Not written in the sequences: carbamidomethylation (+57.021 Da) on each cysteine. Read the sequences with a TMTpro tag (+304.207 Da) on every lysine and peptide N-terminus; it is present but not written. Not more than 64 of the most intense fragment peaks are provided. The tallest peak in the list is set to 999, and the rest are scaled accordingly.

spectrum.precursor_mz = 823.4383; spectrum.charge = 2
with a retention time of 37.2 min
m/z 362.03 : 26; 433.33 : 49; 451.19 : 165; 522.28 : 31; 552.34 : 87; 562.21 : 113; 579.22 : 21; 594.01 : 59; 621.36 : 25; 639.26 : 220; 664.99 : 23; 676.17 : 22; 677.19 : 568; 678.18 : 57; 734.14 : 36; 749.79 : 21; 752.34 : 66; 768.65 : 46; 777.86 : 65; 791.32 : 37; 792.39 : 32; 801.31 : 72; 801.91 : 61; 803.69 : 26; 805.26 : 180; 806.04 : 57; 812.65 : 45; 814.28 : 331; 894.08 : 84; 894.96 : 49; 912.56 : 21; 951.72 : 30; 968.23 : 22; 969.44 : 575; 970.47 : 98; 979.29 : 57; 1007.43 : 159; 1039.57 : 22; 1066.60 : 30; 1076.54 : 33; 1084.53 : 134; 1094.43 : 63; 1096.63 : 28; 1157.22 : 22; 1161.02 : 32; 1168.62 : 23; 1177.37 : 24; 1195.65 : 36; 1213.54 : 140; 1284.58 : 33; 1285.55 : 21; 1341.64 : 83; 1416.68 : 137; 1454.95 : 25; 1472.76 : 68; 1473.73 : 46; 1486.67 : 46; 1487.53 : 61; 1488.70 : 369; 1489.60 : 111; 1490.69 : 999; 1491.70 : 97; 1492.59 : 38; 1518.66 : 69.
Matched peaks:
451.19	y1 +K
552.34	y2 +T
639.26	y3 +S
752.34	y4 +I
912.56	y5 +C
969.44	y6 +G
1084.53	y7 +D
1213.54	y8 +E
1284.58	y9 +A
362.03	b1 +G
562.21	b3 +AE
677.19	b4 +D
734.14	b5 +G
1007.43	b7 +CI
1094.43	b8 +S
621.36	y3-H2O
1076.54	b8-H2O
1177.37	b9-H2O
814.28	p-H2O++
678.18	b4 M+1
970.47	y6 M+1
1285.55	y9 M+1
Proposed sequence: GAEDGCISTK (prob. 99%)
PTMs: only the fixed ones | Elemental formula: C56[13C]14H118N14[15N]4O24S | Precursor error: -1.1 ppm | Intensity explained: 47% | Bond coverage: 9 of 9 | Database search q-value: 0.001 | From protein: Troponin C, slow skeletal and cardiac muscles (TNNC1, P63316) | Position in protein: 30-39 | Specificity: one end was not made by the enzyme | Residues the ladder does not order: none

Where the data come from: Organism: Homo sapiens. The study asks how extracellular matrix remodelling in heart failure changes the RNA-binding protein hnRNPC, its localisation to the sarcomeric Z-disk, and alternative splicing. The proteomics part uses hnRNPC immunoprecipitation and TMT-labelled quantitative proteomics. Proteins were proteolysed with trypsin. Precursors were fragmented using CID; instrument: Orbitrap Fusion Lumos. Low-resolution MS/MS; allow 0.5 m/z on fragment masses.